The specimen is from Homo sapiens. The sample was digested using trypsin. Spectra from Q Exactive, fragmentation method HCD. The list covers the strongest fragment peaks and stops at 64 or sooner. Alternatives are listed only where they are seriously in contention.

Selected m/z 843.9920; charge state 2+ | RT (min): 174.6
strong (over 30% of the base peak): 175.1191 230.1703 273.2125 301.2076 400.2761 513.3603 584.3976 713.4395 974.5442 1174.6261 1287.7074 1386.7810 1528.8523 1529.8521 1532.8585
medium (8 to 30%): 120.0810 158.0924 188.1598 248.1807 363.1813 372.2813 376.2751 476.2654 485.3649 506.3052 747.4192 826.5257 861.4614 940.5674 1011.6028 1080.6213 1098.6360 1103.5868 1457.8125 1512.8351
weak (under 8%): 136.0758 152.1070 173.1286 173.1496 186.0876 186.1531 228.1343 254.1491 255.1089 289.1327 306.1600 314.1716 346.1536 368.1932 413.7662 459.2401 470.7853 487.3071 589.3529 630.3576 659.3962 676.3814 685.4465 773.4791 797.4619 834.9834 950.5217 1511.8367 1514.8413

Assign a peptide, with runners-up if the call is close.
[+229.1629]-AVLAELNASLLGMR
Chance of being right: 99%
Runners-up: none found

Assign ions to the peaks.
y1-NH3	158.0924
y1	175.1191
int NA	186.0876
int LN	228.1343
cleaved tag	230.1703
a1	273.2125
y2-NH3	289.1327
b1	301.2076
y2	306.1600
int LAE	314.1716
y3-NH3	346.1536
y3	363.1813
a2	372.2813
b2	400.2761
y4-NH3	459.2401
y4	476.2654
a3	485.3649
b3	513.3603
b4	584.3976
y5	589.3529
y6	676.3814
a5	685.4465
b5	713.4395
y7	747.4192
b6	826.5257
precursor-H2O^2	834.9834
y8	861.4614
b7	940.5674
y9	974.5442
b8	1011.6028
b9-H2O	1080.6213
b9	1098.6360
y10	1103.5868
y11	1174.6261
y12	1287.7074
y13	1386.7810

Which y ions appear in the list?
y1, y2, y3, y4, y5, y6, y7, y8, y9, y10, y11, y12 and y13.